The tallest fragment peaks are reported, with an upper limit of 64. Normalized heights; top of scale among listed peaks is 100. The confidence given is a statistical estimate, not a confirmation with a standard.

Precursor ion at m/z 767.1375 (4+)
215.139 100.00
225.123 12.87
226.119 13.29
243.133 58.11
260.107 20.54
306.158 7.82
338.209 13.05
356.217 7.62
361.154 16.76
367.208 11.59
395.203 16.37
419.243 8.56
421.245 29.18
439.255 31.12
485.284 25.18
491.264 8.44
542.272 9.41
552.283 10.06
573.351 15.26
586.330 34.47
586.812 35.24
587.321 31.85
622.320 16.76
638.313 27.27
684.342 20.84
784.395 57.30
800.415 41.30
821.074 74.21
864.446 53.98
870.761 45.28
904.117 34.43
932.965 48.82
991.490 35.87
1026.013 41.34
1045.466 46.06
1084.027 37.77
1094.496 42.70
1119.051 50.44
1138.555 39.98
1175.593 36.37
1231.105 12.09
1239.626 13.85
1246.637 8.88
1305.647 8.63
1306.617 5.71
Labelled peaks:
573.351 y(4)
586.812 y(9)++
800.415 y(13)++
864.446 y(14)++
932.965 y(15)++
622.320 y(15)+++
1026.013 y(16)++
684.342 y(16)+++
1119.051 y(18)++
1175.593 y(19)++
1239.626 y(20)++
904.117 y(22)+++
243.133 b(2)
356.217 b(3)
1231.105 y(20)-NH3++
225.123 b(2)-H2O
338.209 b(3)-H2O
439.255 b(4)-H2O
215.139 a(2)
260.107 int. MQ
361.154 int. TMQ
Shortlist:
  ELLTMQLADWHQLQADSFIHDERLR, strong
Modified residues: none | Theoretical neutral mass: 3064.5189 Da | Mass error: +0.7 ppm | Share of listed intensity explained: 52% | Cleavages seen: 11 of 24 | Organism: Mus musculus | Precursor neutral mass: 3064.521 Da

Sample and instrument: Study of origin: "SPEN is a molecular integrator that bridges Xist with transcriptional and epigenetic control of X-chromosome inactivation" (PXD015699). Derived from Mus musculus. Conditions of this sample: material: nuclear extract; extract: GFP-trap immunoprecipitate. The proteins underwent trypsin digestion. Acquisition details: instrument Q Exactive HF-X, fragmentation HCD.